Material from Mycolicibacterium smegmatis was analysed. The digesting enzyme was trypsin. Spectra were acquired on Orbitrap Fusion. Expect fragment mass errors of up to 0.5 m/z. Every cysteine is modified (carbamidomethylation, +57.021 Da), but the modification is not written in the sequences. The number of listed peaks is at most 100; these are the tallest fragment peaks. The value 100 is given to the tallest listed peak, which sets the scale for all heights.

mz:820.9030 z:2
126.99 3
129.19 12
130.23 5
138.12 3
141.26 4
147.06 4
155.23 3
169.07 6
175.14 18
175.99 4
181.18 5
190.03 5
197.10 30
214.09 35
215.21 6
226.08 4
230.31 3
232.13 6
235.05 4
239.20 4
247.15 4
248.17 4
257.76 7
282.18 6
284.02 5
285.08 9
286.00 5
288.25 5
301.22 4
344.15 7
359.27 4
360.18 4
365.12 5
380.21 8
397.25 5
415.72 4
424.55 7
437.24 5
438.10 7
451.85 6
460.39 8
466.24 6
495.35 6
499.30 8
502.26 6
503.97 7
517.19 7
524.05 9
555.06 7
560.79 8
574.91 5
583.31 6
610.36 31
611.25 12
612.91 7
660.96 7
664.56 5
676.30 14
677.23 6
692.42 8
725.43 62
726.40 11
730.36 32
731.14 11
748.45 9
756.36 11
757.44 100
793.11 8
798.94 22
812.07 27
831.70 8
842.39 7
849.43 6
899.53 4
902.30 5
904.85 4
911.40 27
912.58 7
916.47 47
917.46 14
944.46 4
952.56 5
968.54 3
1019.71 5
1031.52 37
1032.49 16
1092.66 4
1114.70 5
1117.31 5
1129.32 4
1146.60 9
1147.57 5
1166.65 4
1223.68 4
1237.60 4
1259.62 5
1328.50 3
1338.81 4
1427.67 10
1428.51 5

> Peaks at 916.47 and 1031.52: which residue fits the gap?
Gap: 115.05 | Match: aspartate (D) | Residue mass: 115.03

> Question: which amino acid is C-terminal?
Arginine [R].

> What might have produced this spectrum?
- GRPALDDGEPTGATAGR - 99%

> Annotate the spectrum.
175.14 = y(1) | 232.13 = y(2) | 730.36 = y(8) | 916.47 = y(10) | 1031.52 = y(11) | 1146.60 = y(12) | 1259.62 = y(13) | 1427.67 = y(15) | 214.09 = b(2) | 495.35 = b(5) | 610.36 = b(6) | 725.43 = b(7) | 911.40 = b(9) | 1166.65 = b(12) | 1237.60 = b(13) | 285.08 = y(3)-H2O | 842.39 = y(9)-NH3 | 899.53 = y(10)-NH3 | 197.10 = b(2)-NH3 | 365.12 = b(4)-NH3 | 812.07 = p-H2O 2+ | 611.25 = b(6) M+1 | 726.40 = b(7) M+1 | 912.58 = b(9) M+1 | 917.46 = y(10) M+1 | 1032.49 = y(11) M+1 | 1147.57 = y(12) M+1 | 1428.51 = y(15) M+1

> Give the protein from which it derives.
D-Aminoacylase (MSMEI_3699, I7FN75), residues 506 to 522.